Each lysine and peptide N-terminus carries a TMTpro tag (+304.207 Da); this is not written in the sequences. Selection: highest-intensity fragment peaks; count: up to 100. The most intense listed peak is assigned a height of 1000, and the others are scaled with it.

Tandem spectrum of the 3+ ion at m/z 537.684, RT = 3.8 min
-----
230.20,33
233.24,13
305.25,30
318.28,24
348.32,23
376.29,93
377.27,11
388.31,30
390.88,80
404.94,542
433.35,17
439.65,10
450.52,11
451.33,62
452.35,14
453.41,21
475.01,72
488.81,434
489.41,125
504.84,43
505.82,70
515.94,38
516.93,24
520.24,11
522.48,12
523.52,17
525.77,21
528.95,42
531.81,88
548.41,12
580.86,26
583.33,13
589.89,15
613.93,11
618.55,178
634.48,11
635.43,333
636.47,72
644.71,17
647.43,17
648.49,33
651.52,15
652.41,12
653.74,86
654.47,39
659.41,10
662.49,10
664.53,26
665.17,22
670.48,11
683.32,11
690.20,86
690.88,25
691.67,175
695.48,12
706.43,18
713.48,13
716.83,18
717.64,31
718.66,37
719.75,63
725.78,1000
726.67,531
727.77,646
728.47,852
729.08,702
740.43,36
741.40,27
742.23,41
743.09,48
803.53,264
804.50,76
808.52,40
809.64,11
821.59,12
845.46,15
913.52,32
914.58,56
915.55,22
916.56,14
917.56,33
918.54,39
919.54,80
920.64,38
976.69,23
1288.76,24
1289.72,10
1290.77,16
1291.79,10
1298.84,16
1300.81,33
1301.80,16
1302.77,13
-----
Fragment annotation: y1 at 451.33; y3 at 635.43; y3^2 at 318.28; y5 at 803.53; y6^2 at 618.55; b1 at 376.29; b2 at 808.52; b2^2 at 404.94; b3^2 at 453.41; b4 at 976.69; b4^2 at 488.81; b6^2 at 580.86; a1 at 348.32; precursor-18^3 at 531.81; b1+i at 377.27; y1+i at 452.35; y3+i at 636.47; y5+i at 804.50; b2+i at 809.64
Top hit: AKPAPSK
Chance of being right: 95%
PTMs: only the fixed ones
Elemental formula: C55[13C]21H130N12[15N]6O18
Matched intensity: 28%
Organism: Homo sapiens
Measured neutral mass: 1610.030 Da

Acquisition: The sample was sourced from Homo sapiens. Trypsin digestion with RapiGest, TMTpro 16plex labelling, C18 SPE, Accucore150 column 180 min gradient, Orbitrap Fusion Lumos, MS3 TMT with real-time search. Conditions of this sample: strain: HEK293T; material: cultured cells; extract: AHA-labelled newly synthesized proteins, streptavidin enrichment. Cleavage enzyme: trypsin. MS/MS on Orbitrap Fusion Lumos, fragmentation by CID. Fragment m/z values are accurate only to about 0.5.